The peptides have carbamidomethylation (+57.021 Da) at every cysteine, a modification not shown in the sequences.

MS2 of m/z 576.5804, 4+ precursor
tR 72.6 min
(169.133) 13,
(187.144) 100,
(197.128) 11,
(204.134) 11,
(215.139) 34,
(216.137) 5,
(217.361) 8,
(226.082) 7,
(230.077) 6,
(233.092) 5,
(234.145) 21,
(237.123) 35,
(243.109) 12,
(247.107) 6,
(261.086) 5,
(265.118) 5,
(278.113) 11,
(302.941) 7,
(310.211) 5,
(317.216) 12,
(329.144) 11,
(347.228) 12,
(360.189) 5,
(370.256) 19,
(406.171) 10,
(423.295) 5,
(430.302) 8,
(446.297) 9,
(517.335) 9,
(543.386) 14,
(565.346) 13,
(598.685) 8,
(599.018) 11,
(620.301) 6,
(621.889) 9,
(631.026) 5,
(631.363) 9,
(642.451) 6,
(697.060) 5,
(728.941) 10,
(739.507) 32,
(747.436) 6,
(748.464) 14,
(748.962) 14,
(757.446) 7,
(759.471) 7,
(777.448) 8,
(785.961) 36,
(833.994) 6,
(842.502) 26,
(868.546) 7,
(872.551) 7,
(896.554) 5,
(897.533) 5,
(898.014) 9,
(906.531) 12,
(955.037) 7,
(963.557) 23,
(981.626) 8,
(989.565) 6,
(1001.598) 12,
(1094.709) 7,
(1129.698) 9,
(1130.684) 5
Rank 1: LTYNQINDVIKEINKAVISK
Estimated confidence: firm, 99%
Modifications: none | Molecular formula: C103H175N27O32 | Error: +1.2 ppm | Residues whose order the peaks leave open: L1-T2, D8-V9, N14-K15, S19-K20
Explained peaks:
(169.133) 13 unknown,
(187.144) 100 a2,
(197.128) 11 b2-H2O,
(204.134) 11 unknown,
(215.139) 34 b2,
(216.137) 5 y2-H2O,
(217.361) 8 unknown,
(226.082) 7 unknown,
(230.077) 6 internal-ND,
(233.092) 5 unknown,
(234.145) 21 y2,
(237.123) 35 internal-TY-CO,
(243.109) 12 internal-NQ,
(247.107) 6 internal-TY-H2O,
(261.086) 5 unknown,
(265.118) 5 internal-TY,
(278.113) 11 internal-YN,
(302.941) 7 unknown,
(310.211) 5 unknown,
(317.216) 12 unknown,
(329.144) 11 internal-NDV,
(347.228) 12 y3,
(360.189) 5 b3-H2O,
(370.256) 19 unknown,
(406.171) 10 internal-YNQ,
(423.295) 5 unknown,
(430.302) 8 unknown,
(446.297) 9 y4,
(517.335) 9 y5,
(543.386) 14 unknown,
(565.346) 13 y10++,
(598.685) 8 unknown,
(599.018) 11 unknown,
(620.301) 6 b5,
(621.889) 9 y11++,
(631.026) 5 unknown,
(631.363) 9 unknown,
(642.451) 6 unknown,
(697.060) 5 y18+++,
(728.941) 10 y13++,
(739.507) 32 unknown,
(747.436) 6 unknown,
(748.464) 14 unknown,
(748.962) 14 unknown,
(757.446) 7 unknown,
(759.471) 7 y7,
(777.448) 8 y14-NH3++,
(785.961) 36 y14++,
(833.994) 6 y15-NH3++,
(842.502) 26 y15++,
(868.546) 7 unknown,
(872.551) 7 y8,
(896.554) 5 unknown,
(897.533) 5 y16-H2O++,
(898.014) 9 y16-NH3++,
(906.531) 12 y16++,
(955.037) 7 y17-NH3++,
(963.557) 23 y17++,
(981.626) 8 unknown,
(989.565) 6 unknown,
(1001.598) 12 y9,
(1094.709) 7 unknown,
(1129.698) 9 y10,
(1130.684) 5 unknown

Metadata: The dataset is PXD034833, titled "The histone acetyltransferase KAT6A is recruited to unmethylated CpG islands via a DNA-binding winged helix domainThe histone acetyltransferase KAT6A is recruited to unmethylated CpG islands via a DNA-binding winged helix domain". The sample was prepared from Homo sapiens. Experimental condition: strain: HEK293; material: cells; extract: FLAG immunoprecipitation. The sample was digested using trypsin. The instrument was Q Exactive HF, and the fragmentation method was HCD.